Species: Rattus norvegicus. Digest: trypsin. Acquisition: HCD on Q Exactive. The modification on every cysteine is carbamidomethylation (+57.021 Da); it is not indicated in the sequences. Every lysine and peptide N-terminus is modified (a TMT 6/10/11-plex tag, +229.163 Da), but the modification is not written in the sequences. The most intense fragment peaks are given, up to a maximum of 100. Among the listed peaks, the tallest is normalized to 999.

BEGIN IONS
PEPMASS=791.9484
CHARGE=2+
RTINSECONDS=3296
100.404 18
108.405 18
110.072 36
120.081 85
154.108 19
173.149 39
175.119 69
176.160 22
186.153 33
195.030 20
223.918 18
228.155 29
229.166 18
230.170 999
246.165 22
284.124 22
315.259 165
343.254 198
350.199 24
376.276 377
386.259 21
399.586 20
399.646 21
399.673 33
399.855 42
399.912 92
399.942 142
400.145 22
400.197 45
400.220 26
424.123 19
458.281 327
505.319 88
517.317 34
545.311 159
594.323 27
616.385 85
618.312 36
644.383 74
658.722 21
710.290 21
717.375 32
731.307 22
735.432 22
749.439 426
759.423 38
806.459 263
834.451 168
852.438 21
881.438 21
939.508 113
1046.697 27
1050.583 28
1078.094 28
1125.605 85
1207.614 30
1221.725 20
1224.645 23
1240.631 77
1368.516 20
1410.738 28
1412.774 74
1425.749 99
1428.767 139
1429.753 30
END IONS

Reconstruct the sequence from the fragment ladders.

Precursor at m/z 791.9484 and 2+, hence neutral mass 1581.882 Da.

y series, reading in from the C-terminus, initial value water plus a proton (19.018):
y1 376.276: +357.258 = K(+229.16)
y2 505.319: +129.043 = E
y4 749.439: +244.120 = a gap consistent with F + P, or L/I + M
y5 939.508: +190.069 = W(+3.99)
y 1125.605: +186.097 = a gap consistent with W, or S + V
y 1240.631: +115.026 = D
Step from the final y ion to the whole peptide (MH+): 342.26 = L/I with the terminal +229.16

b series (read from the N-terminus; start 1.007, a proton):
b1 343.254: +342.247 = L/I with the terminal +229.16
b2 458.281: +115.027 = D
b3 545.311: +87.030 = S
b4 644.383: +99.072 = V
b5 834.451: +190.068 = W(+3.99)
b 1207.614: +373.163 = unidentified residues
Delta (MH+ - H2O - last b): 357.26 = K(+229.16)

These singly charged ions give only part of the sequence: LDSVW[Trp->Kynurenin](244.120 Da)EK. Each L may be isoleucine.

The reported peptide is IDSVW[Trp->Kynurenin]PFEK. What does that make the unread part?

PF weighs 244.121, for the gap of 244.120.
Whole peptide: calculated 1581.881 Da, measured 1581.882.

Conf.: 90%
Annotated peaks: 230.170 is tag ion; 749.439 is y4; 376.276 is y1; 458.281 is b2; 806.459 is a5; 343.254 is b1; 834.451 is b5; 315.259 is a1; 545.311 is b3; 939.508 is y5; 505.319 is y2; 1125.605 is y7; 616.385 is a4; 120.081 is imm. F; 1240.631 is y8; 644.383 is b4; 517.317 is a3; 1207.614 is b8